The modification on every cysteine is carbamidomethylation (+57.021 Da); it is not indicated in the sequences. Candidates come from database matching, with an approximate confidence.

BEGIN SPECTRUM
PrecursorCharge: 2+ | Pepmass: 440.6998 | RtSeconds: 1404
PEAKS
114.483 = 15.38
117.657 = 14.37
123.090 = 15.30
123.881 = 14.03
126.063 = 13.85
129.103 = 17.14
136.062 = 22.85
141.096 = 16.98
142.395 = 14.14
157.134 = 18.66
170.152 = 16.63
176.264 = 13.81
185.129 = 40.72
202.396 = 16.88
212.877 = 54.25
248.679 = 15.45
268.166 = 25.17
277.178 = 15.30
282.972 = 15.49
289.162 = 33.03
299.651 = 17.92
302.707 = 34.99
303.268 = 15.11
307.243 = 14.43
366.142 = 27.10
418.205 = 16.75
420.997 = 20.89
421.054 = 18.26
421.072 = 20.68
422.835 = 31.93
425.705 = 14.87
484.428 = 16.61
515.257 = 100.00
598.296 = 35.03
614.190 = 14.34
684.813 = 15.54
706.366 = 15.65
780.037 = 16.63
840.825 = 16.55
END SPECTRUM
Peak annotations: y3 +GGR at 289.162, y4 +E at 418.205, y5 +P at 515.257, b2 +LA at 185.129, b3 +T[Phospho] at 366.142, y6-H3PO4 at 598.296, y6-H3PO4^2 at 299.651, b3-H3PO4 at 268.166, a2 at 157.134
Rank 1: LAT[Phospho]PEGGR - confident
PTMs: phosphorylation on T3 | Calculated mass: 879.3851 Da | Intensity explained: 36% | Bonds covered: 4 of 7 | From protein: Adhesion G protein-coupled receptor A1 (ADGRA1, Q86SQ6) | Location: 221-228 | Species: Homo sapiens | Residues the ladder does not order: L1-A2, G6-R8

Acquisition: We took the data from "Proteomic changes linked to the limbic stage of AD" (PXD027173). Source organism: Homo sapiens. Sample conditions: material: brain tissue, CA1 field of hippocampus; clinical group: Alzheimer's disease (Braak stage III-IV); extract: Fe(III)-IMAC phosphopeptide enrichment. The digesting enzyme was trypsin. Data were collected with HCD fragmentation on Q Exactive HF.